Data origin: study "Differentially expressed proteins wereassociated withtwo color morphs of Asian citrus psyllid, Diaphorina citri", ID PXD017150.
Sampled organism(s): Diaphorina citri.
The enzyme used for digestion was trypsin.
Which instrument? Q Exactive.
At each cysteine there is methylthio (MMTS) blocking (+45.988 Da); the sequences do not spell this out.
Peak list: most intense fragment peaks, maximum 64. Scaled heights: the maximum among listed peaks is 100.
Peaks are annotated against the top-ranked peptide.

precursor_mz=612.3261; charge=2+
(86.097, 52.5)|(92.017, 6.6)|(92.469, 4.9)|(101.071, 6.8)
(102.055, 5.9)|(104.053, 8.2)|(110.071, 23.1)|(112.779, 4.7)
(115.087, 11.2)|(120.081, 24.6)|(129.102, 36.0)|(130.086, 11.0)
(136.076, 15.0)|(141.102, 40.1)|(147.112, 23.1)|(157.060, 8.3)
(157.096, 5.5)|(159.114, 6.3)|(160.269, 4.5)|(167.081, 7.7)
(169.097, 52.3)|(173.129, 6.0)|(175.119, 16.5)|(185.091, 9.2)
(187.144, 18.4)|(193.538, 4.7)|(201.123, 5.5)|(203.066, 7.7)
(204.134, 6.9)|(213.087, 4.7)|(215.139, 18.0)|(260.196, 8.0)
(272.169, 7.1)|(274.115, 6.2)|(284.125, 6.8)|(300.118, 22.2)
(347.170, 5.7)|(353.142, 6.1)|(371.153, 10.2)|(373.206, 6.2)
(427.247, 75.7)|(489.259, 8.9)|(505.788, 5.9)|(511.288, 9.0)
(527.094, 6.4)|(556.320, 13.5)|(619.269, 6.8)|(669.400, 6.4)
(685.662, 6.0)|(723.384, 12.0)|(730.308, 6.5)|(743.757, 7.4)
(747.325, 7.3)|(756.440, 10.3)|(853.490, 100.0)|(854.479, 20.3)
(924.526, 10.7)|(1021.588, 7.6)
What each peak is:
| m/z | ion |
|---|---|
| 175.12 | y1 |
| 272.17 | y2 |
| 556.32 | y5 |
| 669.40 | y6 |
| 756.44 | y7 |
| 853.49 | y8 |
| 427.25 | y8^2 |
| 924.53 | y9 |
| 1021.59 | y10 |
| 511.29 | y10^2 |
| 203.07 | b2 |
| 300.12 | b3 |
| 371.15 | b4 |
| 353.14 | b4-H2O |
| 141.10 | internal PA-CO |
| 157.10 | internal PS-CO |
| 167.08 | internal PS-H2O |
| 169.10 | internal PA |
| 173.13 | internal SL-CO |
| 185.09 | internal PS |
| 201.12 | internal SL |
| 213.09 | internal DP |
| 284.13 | internal DPA |
| 86.10 | Imm-L/I |
What it could be:
1. SDPAPSLNAVPR | 0.99
Formula: C52H86N16O18
Precursor error: +5.8 ppm
Share of listed intensity explained: 58%
Precursor neutral mass: 1222.638 Da
Stretches of unproven order: S1-D2, N8-V10